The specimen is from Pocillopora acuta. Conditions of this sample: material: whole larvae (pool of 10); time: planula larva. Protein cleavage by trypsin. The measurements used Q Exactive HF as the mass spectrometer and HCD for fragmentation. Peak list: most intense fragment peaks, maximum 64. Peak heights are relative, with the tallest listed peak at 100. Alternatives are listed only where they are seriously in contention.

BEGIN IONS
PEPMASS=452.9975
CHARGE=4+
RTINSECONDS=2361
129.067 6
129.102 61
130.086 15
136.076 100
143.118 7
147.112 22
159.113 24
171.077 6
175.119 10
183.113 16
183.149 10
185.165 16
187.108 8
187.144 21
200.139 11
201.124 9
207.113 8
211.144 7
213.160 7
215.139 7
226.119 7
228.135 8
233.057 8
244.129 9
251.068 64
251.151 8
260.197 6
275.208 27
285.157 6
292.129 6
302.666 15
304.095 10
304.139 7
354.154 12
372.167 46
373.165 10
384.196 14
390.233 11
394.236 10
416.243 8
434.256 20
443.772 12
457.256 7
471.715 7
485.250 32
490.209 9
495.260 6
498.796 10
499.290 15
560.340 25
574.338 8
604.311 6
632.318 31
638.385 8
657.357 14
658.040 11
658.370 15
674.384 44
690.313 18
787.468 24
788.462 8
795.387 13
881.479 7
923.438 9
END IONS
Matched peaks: y1+ +K at 147.11, y2+ +K at 275.21, y3+ +D at 390.23, y5+ +GL at 560.34, y6+ +N at 674.38, y7+ +L at 787.47, y7++ at 394.24, y8++ +V at 443.77, b3+ +SFH at 372.17, b4+ +I at 485.25, b5+ +F at 632.32, b6+ +Y at 795.39, b7+ +Q at 923.44, y1-H2O+ at 129.10, y1-NH3+ at 130.09, y3-NH3++ at 187.11, y6-NH3+ at 657.36, y9-H2O++ at 498.80, y9-NH3++ at 499.29, b3-H2O+ at 354.15, a2+ at 207.11, a4+ at 457.26, VL-CO internal at 185.17, QV-CO internal at 200.14, VL internal at 213.16, QV internal at 228.14, DK internal at 244.13, HI internal at 251.15, LNG internal at 285.16, YQ internal at 292.13, imm Y at 136.08
Top candidate: SFHIFYQVLNGLDKK
ID confidence: 99%
Modifications: none | Calculated mass: 1807.9621 Da | Explained intensity: 61% | Bonds covered: 11 of 14 | Residues whose order the peaks leave open: S1-H3, G11-L12